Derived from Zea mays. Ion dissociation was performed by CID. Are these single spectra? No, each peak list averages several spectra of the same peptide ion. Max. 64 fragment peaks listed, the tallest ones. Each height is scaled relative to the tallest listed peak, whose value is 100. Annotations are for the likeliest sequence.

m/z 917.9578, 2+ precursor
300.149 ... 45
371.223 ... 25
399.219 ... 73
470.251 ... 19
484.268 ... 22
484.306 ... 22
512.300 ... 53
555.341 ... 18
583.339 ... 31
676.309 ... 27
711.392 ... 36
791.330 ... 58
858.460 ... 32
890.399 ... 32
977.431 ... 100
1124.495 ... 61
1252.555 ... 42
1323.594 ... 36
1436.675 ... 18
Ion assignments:
| m/z | ion |
|---|---|
| 977.431 | y8 |
| 399.219 | b4 |
| 1124.495 | y9 |
| 791.330 | y6 |
| 512.300 | b5 |
| 300.149 | b3 |
| 1252.555 | y10 |
| 711.392 | b7 |
| 1323.594 | y11 |
| 858.460 | b8 |
| 890.399 | y7 |
| 583.339 | b6 |
| 676.309 | y5 |
| 371.223 | a4 |
| 484.306 | a5 |
| 1436.675 | y12 |
| 555.341 | a6 |
Peptide call: GEIVLAQFSVDNSWNR - almost certain, 99%
Modified residues: none
Bond coverage: 9 of 15
Order taken from the database: G1-I3, N12-R16